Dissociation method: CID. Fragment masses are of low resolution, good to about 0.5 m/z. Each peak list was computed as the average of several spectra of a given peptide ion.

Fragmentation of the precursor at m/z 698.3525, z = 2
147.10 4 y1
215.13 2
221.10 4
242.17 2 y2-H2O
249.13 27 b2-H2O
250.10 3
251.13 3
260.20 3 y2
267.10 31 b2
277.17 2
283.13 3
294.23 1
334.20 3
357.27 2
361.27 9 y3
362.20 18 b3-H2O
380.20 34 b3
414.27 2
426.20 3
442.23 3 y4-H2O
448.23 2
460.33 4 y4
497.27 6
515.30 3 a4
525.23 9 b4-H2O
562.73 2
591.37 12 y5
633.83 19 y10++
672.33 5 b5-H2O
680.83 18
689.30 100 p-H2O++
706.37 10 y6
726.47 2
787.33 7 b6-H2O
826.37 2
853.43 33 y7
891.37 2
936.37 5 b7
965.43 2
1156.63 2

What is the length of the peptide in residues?
Residues: 11.

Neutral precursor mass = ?
1394.690 Da, calculated as (m/z − 1.00728) × 2.

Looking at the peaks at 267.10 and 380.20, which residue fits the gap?
Gap of 113.10 observed, consistent with residue mass 113.08 for leucine or isoleucine (L/I).

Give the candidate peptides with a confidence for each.
EHLYFDMVTIK (prob. 99%)